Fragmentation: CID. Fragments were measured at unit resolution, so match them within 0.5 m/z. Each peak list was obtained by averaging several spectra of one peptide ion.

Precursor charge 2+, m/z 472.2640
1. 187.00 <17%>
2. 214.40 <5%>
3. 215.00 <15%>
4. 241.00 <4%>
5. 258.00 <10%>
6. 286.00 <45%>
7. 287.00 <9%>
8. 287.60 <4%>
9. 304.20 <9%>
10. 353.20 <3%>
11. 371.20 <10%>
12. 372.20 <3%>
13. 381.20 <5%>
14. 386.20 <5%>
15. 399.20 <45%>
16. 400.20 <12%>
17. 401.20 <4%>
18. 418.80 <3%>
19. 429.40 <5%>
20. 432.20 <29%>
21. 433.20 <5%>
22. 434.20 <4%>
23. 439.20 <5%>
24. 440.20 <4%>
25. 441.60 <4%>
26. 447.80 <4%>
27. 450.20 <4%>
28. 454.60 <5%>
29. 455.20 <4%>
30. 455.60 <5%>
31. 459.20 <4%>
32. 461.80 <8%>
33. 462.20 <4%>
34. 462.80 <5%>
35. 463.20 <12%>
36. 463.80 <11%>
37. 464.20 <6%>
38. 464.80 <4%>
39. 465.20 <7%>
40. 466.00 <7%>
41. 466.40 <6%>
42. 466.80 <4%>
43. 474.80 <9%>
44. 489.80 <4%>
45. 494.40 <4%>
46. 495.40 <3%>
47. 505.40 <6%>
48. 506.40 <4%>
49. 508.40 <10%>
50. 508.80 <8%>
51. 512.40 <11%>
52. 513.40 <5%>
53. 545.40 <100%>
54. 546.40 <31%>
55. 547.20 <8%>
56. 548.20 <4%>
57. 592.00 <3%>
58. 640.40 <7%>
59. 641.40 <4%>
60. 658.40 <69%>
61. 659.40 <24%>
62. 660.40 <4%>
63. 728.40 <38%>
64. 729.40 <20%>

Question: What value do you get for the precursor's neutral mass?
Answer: 942.513 Da, which is the difference m/z − 1.00728 multiplied by 2.

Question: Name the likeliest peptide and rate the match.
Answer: DGLILQER
Reliability: very strong, 99%

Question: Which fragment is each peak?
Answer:
- 545.40: y4+
- 658.40: y5+
- 399.20: b4+
- 286.00: b3+
- 546.40: y4+ iso1
- 432.20: y3+
- 659.40: y5+ iso1
- 463.20: prec-H2O++
- 400.20: b4+ iso1
- 512.40: b5+
- 371.20: a4+
- 304.20: y2+
- 433.20: y3+ iso1
- 381.20: b4-H2O+
- 494.40: b5-H2O+

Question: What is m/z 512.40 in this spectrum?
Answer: At m/z 512.40 the ion is b5+, which denotes the first 5 residues (DGLIL), charge 1+.

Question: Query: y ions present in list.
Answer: y2, y3, y4 and y5.